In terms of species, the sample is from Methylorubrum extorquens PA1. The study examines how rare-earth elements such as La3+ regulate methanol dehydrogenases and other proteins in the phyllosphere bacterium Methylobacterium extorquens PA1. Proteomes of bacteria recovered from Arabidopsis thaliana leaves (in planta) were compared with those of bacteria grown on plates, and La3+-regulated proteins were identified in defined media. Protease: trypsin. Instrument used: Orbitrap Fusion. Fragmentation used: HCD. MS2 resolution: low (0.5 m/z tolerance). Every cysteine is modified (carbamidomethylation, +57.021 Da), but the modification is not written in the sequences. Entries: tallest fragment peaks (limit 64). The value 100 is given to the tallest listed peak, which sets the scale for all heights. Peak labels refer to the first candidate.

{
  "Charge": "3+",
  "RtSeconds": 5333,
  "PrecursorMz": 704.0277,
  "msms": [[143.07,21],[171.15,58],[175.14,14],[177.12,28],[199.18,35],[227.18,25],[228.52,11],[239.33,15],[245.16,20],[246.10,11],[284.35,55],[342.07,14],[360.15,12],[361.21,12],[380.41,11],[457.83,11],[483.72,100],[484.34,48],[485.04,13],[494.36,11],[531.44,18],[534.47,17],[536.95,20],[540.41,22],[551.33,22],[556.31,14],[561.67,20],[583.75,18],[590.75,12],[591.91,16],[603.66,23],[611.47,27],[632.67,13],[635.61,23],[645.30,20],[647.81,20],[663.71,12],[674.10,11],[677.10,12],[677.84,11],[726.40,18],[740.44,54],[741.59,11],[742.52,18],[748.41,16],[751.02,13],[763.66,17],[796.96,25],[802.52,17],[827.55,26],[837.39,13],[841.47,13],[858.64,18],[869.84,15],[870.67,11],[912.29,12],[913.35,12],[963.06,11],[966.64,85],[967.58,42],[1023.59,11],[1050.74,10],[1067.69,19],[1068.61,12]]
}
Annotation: y1 at 175.14, y4 at 540.41, y5 at 611.47, y6 at 740.44, y8 at 966.64, y8++ at 483.72, y9 at 1067.69, y9++ at 534.47, b2 at 171.15, b3 at 284.35, y12++ or b14-H2O++ at 677.10, y6 13C at 741.59, y8 13C at 967.58, y9 13C at 1068.61
Best candidate: AVILGCSGTALTPEEAAFFR
Match confidence: very strong, 99%
Modifications: only the fixed ones
Chemical formula: C94H148N24O29S
Theoretical neutral mass: 2109.0565 Da
Neutral mass: 2109.061 Da